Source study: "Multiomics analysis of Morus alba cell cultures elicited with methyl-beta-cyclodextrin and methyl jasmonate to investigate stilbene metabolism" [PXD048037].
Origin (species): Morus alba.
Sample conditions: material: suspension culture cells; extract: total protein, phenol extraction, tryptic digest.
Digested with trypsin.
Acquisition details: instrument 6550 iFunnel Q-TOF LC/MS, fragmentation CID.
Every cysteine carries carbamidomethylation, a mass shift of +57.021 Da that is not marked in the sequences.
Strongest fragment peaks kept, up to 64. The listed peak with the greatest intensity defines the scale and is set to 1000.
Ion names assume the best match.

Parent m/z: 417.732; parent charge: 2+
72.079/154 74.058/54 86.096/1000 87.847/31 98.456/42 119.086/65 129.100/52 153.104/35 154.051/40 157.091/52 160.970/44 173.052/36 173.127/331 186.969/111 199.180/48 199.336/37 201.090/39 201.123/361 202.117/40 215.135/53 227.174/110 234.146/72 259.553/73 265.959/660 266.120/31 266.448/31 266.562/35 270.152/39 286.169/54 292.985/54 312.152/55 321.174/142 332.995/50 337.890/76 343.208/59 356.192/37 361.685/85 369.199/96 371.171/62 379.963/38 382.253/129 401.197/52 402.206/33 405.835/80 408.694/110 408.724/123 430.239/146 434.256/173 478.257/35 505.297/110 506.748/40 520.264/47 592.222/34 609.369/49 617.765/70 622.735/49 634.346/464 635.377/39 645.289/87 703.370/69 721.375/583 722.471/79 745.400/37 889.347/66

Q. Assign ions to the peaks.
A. imm(L/I) = 86.096; a2 = 173.127; b2 = 201.123; y2 = 234.146; b3-H2O = 312.152; y3 = 321.174; b4 = 401.197; prec-H2O^2+ = 408.724; y4 = 434.256; y5 = 505.297; y6 = 634.346; y7-H2O = 703.370; y7 = 721.375

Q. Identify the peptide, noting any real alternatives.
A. ISEAISSK
Match probability: 0.99

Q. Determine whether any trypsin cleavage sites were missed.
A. It has none.

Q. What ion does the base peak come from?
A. For m/z 86.096, the assignment is imm(L/I): the immonium ion of leucine or isoleucine.